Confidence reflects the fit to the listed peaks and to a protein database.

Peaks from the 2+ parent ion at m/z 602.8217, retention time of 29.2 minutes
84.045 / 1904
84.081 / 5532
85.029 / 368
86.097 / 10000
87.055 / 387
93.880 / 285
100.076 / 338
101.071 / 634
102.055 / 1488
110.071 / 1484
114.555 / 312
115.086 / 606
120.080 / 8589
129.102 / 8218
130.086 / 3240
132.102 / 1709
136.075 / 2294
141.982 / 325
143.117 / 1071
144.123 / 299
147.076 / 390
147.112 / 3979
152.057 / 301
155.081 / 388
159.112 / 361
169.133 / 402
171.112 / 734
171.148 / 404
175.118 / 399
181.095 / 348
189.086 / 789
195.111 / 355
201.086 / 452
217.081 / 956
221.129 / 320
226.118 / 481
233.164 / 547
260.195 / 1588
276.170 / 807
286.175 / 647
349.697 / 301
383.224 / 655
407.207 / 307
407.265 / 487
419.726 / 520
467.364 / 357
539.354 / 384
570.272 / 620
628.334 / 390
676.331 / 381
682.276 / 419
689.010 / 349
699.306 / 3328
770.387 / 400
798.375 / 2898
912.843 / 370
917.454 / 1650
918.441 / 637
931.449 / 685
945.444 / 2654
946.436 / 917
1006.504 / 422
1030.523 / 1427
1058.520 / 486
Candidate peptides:
1. RSYYEVFLK | confident
Formula: C58H85N13O15 | Monoisotopic mass: 1203.6288 Da | Mass error: +0.0 ppm | Share of listed intensity explained: 70% | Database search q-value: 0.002 | Species: Homo sapiens | Neutral mass: 1203.629 Da
Fragment matches: 86.10 [Imm-L/I], 120.08 [Imm-F], 129.10 [y1-H2O], 84.08 [Imm-K-NH3], 147.11 [y1], 699.31 [b5], 130.09 [y1-NH3], 798.38 [b6], 945.44 [b7], 136.08 [Imm-Y], 84.05 [Imm-E-H2O], 260.20 [y2], 102.06 [Imm-E], 1030.52 [y8-H2O], 570.27 [b4], 407.27 [y3], 1058.52 [b8], 682.28 [b5-NH3], 407.21 [b3]

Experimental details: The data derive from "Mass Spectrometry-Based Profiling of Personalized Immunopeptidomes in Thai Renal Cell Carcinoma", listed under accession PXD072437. The analysed material came from Homo sapiens. Sample details: material: kidney tumour tissue; clinical group: renal cell carcinoma; extract: HLA class I immunopeptides (W6/32 immunoprecipitation); fraction: 4. The workflow contained no protease digestion step. Acquisition was done on Q Exactive HF.